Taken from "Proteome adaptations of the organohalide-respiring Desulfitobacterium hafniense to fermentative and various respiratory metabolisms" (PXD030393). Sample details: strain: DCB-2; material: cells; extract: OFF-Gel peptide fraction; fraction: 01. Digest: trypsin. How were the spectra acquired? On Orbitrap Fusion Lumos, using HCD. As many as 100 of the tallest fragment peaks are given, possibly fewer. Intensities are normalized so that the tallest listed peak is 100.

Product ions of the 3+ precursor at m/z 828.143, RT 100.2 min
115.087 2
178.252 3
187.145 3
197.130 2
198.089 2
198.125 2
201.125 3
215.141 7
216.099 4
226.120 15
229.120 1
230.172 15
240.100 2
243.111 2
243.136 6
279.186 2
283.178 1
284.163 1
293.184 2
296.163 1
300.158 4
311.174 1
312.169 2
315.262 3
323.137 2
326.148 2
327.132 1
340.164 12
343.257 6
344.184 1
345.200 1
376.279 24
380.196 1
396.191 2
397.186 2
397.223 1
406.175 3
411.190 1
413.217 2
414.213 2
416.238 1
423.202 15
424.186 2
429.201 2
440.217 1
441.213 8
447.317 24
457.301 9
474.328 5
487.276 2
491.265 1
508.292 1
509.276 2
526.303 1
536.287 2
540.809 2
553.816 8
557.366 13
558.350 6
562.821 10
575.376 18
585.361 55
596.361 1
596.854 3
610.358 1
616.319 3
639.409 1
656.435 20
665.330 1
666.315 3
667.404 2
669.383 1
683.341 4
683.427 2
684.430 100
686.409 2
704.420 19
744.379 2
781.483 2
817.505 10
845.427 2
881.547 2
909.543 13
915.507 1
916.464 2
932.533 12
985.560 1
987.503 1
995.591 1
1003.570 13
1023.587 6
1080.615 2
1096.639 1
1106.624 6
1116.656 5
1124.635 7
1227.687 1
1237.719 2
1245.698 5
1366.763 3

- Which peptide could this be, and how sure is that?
  1. (tmt)-INQVPQNTIEIADLEQAK(tmt) (0.99)

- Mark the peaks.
  187.145 internal TI-CO, 197.130 internal VP, 198.089 internal NT-H2O, 198.125 internal PQ-CO, 201.125 internal DL-CO, 215.141 internal TI, 216.099 internal NT, 226.120 internal PQ, 229.120 internal DL, 230.172 tag ion, 243.111 internal NQ, 243.136 internal IE, 300.158 internal IAD, 315.262 a1, 340.164 internal PQN, 343.257 b1, 344.184 internal TIE, 376.279 y1, 429.201 internal EIAD, 441.213 internal PQNT, 447.317 y2, 457.301 b2, 557.366 a3, 558.350 y3-NH3, 575.376 y3, 585.361 b3, 656.435 a4, 667.404 b4-NH3, 683.341 internal PQNTIE, 684.430 b4, 686.409 y4-H2O, 704.420 y4, 781.483 b5, 817.505 y5, 881.547 a6, 909.543 b6, 915.507 y6-NH3, 932.533 y6, 985.560 y7-H2O, 995.591 a7, 1003.570 y7, 1023.587 b7, 1096.639 a8, 1106.624 b8-H2O, 1116.656 y8, 1124.635 b8, 1227.687 y9-H2O, 1237.719 b9, 1245.698 y9, 1366.763 b10

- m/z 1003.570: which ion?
  Ion y7 is the peak at m/z 1003.570: the last 7 residues (ADLEQAK), charge 1+.